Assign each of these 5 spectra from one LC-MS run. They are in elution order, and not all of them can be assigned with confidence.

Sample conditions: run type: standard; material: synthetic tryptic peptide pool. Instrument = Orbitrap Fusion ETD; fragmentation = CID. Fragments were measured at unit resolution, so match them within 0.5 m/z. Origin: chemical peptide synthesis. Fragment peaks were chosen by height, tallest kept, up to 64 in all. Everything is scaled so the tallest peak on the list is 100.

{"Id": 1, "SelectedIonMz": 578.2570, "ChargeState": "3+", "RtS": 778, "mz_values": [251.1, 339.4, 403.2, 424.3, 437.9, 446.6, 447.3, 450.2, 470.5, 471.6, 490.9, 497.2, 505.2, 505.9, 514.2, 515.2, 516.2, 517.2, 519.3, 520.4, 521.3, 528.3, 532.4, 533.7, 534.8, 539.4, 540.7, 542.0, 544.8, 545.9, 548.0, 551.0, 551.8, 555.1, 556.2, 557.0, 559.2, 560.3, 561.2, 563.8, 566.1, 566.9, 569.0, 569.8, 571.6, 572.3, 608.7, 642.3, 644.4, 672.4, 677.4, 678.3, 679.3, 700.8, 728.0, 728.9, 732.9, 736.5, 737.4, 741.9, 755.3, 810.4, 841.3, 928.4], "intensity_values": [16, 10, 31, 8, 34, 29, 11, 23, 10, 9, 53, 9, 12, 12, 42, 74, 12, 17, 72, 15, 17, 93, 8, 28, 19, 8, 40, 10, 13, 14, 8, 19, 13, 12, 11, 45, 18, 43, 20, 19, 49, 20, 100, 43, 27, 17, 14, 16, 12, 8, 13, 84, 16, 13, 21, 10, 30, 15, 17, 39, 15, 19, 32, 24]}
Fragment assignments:
251.1 b2
403.2 b6²⁺
446.6 b7²⁺
450.2 y3
517.2 b4
528.3 b8²⁺
540.7 y12³⁺
608.7 y9²⁺
642.3 b10²⁺
677.4 y10²⁺ or b5
678.3 y5
679.3 y5+i
741.9 y11²⁺
810.4 y12²⁺
841.3 y6
928.4 y7
Candidates, best first:
1. IHEHC(cam)QSYVEM(ox)QR	confident, 99%
PTMs: carbamidomethylation on C5 and oxidation on M11 | Calculated mass: 1731.7457 Da

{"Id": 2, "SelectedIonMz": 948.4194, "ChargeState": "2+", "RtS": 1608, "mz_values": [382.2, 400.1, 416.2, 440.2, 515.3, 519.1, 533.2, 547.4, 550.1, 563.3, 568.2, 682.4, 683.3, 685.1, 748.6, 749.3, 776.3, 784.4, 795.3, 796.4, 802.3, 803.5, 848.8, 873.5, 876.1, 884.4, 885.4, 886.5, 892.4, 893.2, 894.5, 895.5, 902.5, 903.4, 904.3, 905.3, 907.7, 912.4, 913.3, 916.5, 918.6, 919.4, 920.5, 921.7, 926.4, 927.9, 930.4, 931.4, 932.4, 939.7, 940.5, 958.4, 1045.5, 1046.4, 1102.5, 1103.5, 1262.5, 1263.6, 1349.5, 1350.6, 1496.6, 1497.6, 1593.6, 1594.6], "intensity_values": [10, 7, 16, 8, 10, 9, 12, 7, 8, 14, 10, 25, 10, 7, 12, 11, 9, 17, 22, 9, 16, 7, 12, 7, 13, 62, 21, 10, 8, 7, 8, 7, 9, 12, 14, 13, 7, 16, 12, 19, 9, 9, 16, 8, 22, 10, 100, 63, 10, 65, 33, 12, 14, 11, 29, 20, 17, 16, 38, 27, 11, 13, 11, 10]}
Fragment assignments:
382.2 b4-H2O
400.1 b4
440.2 y3
519.1 a5
547.4 b5
550.1 y4-H2O
568.2 y4
682.4 y5
683.3 y5+i
776.3 b7-H2O
784.4 y13²⁺
795.3 y6
796.4 y6+i
848.8 y14²⁺
939.7 p-H2O²⁺
958.4 y7
1045.5 y8
1046.4 y8+i
1102.5 y9
1103.5 y9+i
1262.5 y10
1263.6 y10+i
1349.5 y11
1350.6 y11+i
1496.6 y12
1593.6 b14
1594.6 b14+i
Candidates, best first:
1. C(pyrocam)GKAFSC(cam)GSYLNQHQR	likely, 70%

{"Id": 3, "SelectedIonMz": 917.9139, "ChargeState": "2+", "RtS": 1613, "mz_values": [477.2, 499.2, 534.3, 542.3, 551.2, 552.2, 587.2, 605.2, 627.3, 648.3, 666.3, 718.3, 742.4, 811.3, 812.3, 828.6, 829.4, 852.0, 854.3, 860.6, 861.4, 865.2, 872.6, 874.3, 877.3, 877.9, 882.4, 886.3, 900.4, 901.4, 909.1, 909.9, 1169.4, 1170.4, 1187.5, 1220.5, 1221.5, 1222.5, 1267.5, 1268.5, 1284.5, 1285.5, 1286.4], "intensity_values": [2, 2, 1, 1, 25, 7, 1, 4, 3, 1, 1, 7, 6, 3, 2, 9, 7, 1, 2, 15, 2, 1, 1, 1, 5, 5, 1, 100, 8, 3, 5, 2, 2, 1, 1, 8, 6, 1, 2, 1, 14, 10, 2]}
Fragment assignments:
551.2 y5
552.2 y5+i
860.6 y14²⁺
909.1 p-H2O²⁺
1284.5 b10
1285.5 b10+i
Candidates, best first:
1. DYVRTC(cam)IM(ox)NN(deam)GVGYR	probable, 90%
PTMs: carbamidomethylation on C6, oxidation on M8 and deamidation on N10 | Calculated mass: 1833.8138 Da

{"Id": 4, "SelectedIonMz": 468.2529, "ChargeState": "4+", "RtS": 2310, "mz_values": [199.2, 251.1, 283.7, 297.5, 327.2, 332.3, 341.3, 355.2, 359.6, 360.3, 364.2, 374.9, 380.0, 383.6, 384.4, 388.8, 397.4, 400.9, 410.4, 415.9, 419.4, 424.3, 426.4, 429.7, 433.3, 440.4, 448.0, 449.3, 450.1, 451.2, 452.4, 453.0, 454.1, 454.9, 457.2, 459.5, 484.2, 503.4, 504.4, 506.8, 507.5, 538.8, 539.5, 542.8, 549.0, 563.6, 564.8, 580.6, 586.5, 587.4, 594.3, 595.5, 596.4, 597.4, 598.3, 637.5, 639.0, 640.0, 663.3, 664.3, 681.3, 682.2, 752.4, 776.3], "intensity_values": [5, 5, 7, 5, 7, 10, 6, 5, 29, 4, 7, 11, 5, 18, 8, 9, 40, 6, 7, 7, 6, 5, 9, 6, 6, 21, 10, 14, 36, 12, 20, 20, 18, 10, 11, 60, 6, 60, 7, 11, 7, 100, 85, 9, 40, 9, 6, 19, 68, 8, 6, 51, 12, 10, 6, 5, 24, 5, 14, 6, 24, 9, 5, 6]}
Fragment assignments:
199.2 a2
364.2 b3
397.4 y10³⁺
426.4 y11³⁺
433.3 b8²⁺
484.2 y4
503.4 y8²⁺
506.8 b9²⁺
538.8 y9²⁺
549.0 y14³⁺
563.6 b10²⁺
586.5 y15³⁺ or y10-H2O²⁺
594.3 b5
595.5 y10²⁺
637.5 b11²⁺
639.0 y11²⁺
663.3 b6-H2O
664.3 b6-H2O+i
681.3 b6
682.2 b6+i
Candidates, best first:
1. IIHETSLAM(ox)NFLHSIK	confident, 99%
PTMs: oxidation on M9 | Calculated mass: 1868.9819 Da

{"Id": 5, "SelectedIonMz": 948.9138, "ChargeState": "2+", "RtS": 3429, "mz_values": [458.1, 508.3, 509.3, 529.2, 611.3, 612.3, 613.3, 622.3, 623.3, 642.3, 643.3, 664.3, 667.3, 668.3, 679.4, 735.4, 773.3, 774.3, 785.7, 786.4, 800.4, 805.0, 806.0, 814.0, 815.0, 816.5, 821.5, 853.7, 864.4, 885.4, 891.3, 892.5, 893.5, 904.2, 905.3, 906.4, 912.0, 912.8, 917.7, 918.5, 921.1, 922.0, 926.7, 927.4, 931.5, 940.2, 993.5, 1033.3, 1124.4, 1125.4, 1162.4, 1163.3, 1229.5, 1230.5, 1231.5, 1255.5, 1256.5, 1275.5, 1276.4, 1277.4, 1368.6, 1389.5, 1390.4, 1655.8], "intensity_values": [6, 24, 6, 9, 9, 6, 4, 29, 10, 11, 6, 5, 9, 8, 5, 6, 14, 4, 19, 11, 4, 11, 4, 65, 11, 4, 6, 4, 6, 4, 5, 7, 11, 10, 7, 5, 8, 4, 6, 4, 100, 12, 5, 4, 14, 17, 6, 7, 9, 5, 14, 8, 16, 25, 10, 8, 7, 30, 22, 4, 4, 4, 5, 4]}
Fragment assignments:
458.1 b4
508.3 y4
509.3 y4+i
529.2 b5
622.3 y5
623.3 y5+i
642.3 b6
735.4 y6
773.3 b7
774.3 b7+i
864.4 y7
904.2 b8
905.3 b8+i
940.2 p-H2O²⁺
993.5 y8
1033.3 b9
1124.4 y9
1125.4 y9+i
1162.4 b10
1163.3 b10+i
1255.5 y10
1256.5 y10+i
1275.5 b11
1276.4 b11+i
1368.6 y11
1389.5 b12
1390.4 b12+i
Candidates, best first:
1. C(pyrocam)DQAALMMEELNPYTK	likely, 70%